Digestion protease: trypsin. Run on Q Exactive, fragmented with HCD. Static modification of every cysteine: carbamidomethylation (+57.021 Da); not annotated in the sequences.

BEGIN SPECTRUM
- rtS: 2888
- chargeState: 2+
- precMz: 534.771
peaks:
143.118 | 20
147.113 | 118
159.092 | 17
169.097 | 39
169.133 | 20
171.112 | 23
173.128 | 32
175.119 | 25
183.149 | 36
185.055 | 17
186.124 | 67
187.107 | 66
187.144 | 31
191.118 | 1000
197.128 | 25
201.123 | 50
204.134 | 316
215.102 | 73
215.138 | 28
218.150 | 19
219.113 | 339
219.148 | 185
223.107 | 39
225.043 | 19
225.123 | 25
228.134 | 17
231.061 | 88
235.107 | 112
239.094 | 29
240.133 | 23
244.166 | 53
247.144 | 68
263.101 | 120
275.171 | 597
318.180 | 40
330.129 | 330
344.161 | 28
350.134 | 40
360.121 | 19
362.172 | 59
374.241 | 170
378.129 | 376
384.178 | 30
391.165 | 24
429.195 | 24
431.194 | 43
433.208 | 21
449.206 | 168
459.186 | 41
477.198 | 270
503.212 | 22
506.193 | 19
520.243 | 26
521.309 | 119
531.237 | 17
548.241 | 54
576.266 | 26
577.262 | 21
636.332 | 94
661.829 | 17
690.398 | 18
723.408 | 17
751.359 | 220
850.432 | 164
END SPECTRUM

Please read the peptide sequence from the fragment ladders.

Precursor m/z 534.771 at 2+ works out to 1067.527 Da neutral mass.

The y series goes from the C-terminus, and its starting value is water plus a proton (19.018):
y1 147.113: +128.095 = K
y2 204.134: +57.021 = G
y3 275.171: +71.037 = A
y4 374.241: +99.070 = V
y5 521.309: +147.068 = F
y6 636.332: +115.023 = D
y7 751.359: +115.027 = D
y8 850.432: +99.073 = V
From the last y ion up to MH+: 218.10 = possibly A + F (order not shown)

b-ion series, N-terminus onward, starting at 1.007 (a proton):
b2 219.113: +218.106 = possibly A + F (order not shown)
b3 318.180: +99.067 = V
b4 433.208: +115.028 = D
b5 548.241: +115.033 = D

The steps fix [218.106 Da]VDDFVAGK, where a mass stands for residues that they leave open.

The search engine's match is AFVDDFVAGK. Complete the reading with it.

- AF: calculated 218.106, observed 218.106
Total: 1067.529 Da calculated, 1067.527 Da from the precursor.

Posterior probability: 99%
Fragment matches: 143.118 = int(VA-CO) | 147.113 = y(1) | 171.112 = int(VA) | 186.124 = y(2)-H2O | 187.107 = y(2)-NH3 | 191.118 = a(2) | 204.134 = y(2) | 215.102 = int(VD) | 219.113 = b(2) | 219.148 = int(FV-CO) | 228.134 = int(VAG) | 231.061 = int(DD) | 235.107 = int(DF-CO) | 247.144 = int(FV) | 263.101 = int(DF) | 275.171 = y(3) | 318.180 = b(3) | 330.129 = int(VDD) | 362.172 = int(FVD) | 374.241 = y(4) | 378.129 = int(DDF) | 433.208 = b(4) | 477.198 = int(FVDD) | 520.243 = a(5) | 521.309 = y(5) | 548.241 = b(5) | 636.332 = y(6) | 751.359 = y(7) | 850.432 = y(8)